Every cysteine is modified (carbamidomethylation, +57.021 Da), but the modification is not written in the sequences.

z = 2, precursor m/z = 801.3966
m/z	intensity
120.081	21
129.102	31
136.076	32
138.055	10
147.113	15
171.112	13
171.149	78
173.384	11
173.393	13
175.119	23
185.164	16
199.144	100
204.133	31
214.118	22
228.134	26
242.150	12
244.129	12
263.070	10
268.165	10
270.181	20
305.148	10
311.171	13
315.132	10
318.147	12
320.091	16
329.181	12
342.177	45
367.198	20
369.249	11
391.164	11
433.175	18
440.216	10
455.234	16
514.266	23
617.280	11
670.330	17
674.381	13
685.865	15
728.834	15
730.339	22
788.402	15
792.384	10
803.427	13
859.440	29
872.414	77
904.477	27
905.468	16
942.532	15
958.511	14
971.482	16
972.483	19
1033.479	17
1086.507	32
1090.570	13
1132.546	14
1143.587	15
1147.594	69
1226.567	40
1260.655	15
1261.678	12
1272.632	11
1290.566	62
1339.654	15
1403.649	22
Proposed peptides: {"VVIGM[Oxidation]DVAASEFYGK": "almost certain"}
PTMs: oxidation on M5 | Molecular formula: C72H112N16O23S | Precursor error: -1.3 ppm | Backbone bonds with an ion: 11 of 14
Assigned peaks:
120.081,imm(F)
129.102,y1-H2O
136.076,imm(Y)
147.113,y1
171.112,internal IG
171.149,a2
199.144,b2
204.133,y2
242.150,internal VAA
263.070,internal M[Oxidation]D
270.181,internal VIG
318.147,internal IGM[Oxidation]
320.091,internal GM[Oxidation]D
329.181,internal VAAS
367.198,y3
369.249,b4
433.175,internal IGM[Oxidation]D
514.266,y4
617.280,y11^2
730.339,y6
792.384,precursor-H2O^2
872.414,y8
971.482,y9
972.483,y9 13C
1086.507,y10
1226.567,y12-CH4SO
1290.566,y12
1339.654,y13-CH4SO
1403.649,y13
Likely also present: VNQIGSVTESIEAVR [z=2] - y1 175.119, b2 214.118, b3 342.177, y6 674.381, y7 803.427, y8 904.477, y10 1090.570, y11 1147.594

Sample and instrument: Conditions of this sample: organism: human gut microbiota; material: fecal microbes (stool). The sample was digested using trypsin. Measured on Orbitrap Fusion (HCD).